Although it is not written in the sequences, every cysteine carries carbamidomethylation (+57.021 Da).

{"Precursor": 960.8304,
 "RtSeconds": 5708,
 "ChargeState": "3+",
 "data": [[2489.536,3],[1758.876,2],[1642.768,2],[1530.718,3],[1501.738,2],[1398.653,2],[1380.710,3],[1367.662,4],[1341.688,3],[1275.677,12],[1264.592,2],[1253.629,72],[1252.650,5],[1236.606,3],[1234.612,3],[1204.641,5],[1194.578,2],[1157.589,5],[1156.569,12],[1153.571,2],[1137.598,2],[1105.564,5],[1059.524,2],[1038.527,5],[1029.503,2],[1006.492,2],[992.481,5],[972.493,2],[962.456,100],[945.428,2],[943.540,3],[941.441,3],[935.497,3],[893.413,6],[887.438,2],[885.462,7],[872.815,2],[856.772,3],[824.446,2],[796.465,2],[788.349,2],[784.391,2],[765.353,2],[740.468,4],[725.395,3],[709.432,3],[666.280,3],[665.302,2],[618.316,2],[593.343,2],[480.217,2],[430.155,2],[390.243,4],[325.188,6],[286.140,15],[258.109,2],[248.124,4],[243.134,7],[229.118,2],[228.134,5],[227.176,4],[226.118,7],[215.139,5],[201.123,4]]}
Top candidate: GLDLPQVTWIVQYNPPSSPAEYIHR (strong)
PTMs: none
Molecular formula: C133H198N34O38
Calculated mass: 2879.4606 Da
Explained intensity: 33%
Precursor neutral mass: 2879.469 Da
Stretches of unproven order: G1-D3, L4-T8, W9-Q12, P19-R25
Peaks accounted for: 286.14 b3, 325.19 int. PQV, 618.32 y11-H2O++, 725.40 int. PQVTWI, 824.45 b8, 885.46 y7, 972.49 y8, 1059.52 y9, 1156.57 y10, 1236.61 y11-NH3, 1253.63 y11, 1367.66 y12, 1530.72 y13

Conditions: Organism(s): Ovis aries. Digestion of the proteins employed trypsin. MS used: Q Exactive.